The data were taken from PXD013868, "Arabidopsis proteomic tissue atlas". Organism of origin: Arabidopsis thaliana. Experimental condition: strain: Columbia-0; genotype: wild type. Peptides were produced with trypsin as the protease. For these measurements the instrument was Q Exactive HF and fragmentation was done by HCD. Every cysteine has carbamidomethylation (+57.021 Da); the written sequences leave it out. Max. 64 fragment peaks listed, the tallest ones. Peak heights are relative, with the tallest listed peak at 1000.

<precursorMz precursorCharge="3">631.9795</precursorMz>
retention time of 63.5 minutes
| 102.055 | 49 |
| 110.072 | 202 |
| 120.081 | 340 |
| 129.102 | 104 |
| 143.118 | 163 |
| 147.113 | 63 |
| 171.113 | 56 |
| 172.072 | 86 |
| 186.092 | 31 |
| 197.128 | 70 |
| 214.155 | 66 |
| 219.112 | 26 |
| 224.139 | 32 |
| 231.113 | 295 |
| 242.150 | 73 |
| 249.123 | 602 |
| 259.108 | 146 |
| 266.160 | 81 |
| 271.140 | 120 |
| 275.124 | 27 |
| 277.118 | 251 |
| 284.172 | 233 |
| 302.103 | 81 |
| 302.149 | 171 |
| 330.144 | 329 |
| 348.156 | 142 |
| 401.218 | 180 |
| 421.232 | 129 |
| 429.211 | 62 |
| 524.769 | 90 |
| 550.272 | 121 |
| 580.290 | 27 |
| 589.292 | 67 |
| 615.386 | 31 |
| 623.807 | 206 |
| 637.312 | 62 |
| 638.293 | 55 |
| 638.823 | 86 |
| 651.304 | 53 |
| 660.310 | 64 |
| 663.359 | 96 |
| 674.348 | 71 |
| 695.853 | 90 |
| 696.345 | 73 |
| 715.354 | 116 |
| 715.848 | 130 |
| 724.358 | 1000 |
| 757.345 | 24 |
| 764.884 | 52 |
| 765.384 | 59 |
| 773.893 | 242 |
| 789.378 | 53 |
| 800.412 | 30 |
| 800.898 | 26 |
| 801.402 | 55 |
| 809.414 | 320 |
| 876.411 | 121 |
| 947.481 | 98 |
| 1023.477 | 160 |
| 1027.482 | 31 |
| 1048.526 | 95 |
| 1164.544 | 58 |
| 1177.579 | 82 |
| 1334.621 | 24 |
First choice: EFAVGNVETHFIEHHK (confident, 99%)
Molecular formula: C86H124N24O25; Calculated monoisotopic mass: 1892.9169 Da; Intensity explained: 74%; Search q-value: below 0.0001; Observed mass: 1892.917 Da; Residues the ladder does not order: E1-F2, H10-F11
Fragment ions: 102.055 a1, 110.072 immonium H, 120.081 immonium F, 129.102 y1-H2O, 143.118 int(AV-CO), 147.113 y1, 171.113 int(AV), 172.072 int(GN), 219.112 int(FA), 249.123 a2, 259.108 b2-H2O, 266.160 y2-H2O, 271.140 int(VGN), 275.124 int(HH), 277.118 b2, 284.172 y2, 330.144 b3-H2O, 348.156 b3, 421.232 y3, 429.211 b4-H2O, 524.769 y8(2+), 550.272 y4, 580.290 y9-H2O(2+), 589.292 y9(2+), 638.823 y10(2+), 663.359 y5, 695.853 y11(2+), 715.354 y12-H2O(2+), 715.848 y12-NH3(2+), 724.358 y12(2+), 764.884 y13-H2O(2+), 765.384 y13-NH3(2+), 773.893 y13(2+), 800.412 y14-H2O(2+), 800.898 y14-NH3(2+), 809.414 y14(2+), 947.481 y7, 1048.526 y8, 1177.579 y9